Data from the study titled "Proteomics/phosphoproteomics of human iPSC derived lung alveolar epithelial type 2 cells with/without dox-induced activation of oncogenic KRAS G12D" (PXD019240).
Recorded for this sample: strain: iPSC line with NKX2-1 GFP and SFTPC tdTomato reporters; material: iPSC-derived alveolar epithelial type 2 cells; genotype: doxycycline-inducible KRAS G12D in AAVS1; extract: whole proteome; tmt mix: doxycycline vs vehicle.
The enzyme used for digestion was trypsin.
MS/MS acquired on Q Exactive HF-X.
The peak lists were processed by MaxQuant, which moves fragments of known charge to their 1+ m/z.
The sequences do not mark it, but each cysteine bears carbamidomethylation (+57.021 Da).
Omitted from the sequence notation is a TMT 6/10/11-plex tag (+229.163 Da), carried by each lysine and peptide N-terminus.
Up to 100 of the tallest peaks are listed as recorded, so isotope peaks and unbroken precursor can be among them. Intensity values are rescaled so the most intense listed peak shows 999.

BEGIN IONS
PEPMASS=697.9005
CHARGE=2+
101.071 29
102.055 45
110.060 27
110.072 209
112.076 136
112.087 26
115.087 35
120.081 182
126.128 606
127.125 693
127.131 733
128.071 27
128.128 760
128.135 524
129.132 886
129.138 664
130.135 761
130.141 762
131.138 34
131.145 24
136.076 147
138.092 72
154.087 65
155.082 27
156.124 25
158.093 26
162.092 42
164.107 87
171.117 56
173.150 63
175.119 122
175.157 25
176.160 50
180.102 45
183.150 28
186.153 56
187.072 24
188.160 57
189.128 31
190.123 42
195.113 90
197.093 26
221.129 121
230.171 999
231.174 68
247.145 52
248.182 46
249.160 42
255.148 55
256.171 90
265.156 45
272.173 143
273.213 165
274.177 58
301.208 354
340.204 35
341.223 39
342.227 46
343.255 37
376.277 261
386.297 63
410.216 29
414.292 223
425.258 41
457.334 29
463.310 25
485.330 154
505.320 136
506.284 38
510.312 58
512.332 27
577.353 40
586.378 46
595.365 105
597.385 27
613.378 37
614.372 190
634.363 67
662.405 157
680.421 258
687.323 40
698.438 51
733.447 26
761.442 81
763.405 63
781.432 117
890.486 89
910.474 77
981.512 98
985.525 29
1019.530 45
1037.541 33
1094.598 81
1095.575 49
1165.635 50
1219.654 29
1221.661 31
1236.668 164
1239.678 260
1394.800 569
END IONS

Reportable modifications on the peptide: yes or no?
No reportable modification.

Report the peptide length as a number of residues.
Its length is 8 residues.

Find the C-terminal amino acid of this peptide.
Lysine, written K.

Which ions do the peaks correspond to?
y1 +K at 376.28, y2 +E at 505.32, y3 +E at 634.36, y4 +F at 781.43, y5 +E at 910.47, y6 +A at 981.51, y7 +L at 1094.60, b1 +A at 301.21, b2 +L at 414.29, b3 +A at 485.33, b4 +E at 614.37, b5 +F at 761.44, b6 +E at 890.49, b7 +E at 1019.53, a1 at 273.21, a2 at 386.30, a3 at 457.33, a4 at 586.38, a5 at 733.45, precursor at 1394.80, Imm-E at 102.06, Imm-F at 120.08, whole tag at 230.17, tag reporter at 126.13, tag reporter at 127.13, tag reporter at 127.13, tag reporter at 128.13, tag reporter at 128.14, tag reporter at 129.13, tag reporter at 129.14, tag reporter at 130.14, tag reporter at 130.14, tag reporter at 131.14, tag reporter at 131.15, whole tag M+1 at 231.17

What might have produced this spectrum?
ALAEFEEK, probability 99%

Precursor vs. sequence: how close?
Error +0.4 ppm vs. calculated m/z 697.9002.

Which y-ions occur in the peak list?
y1, y2, y3, y4, y5, y6 and y7.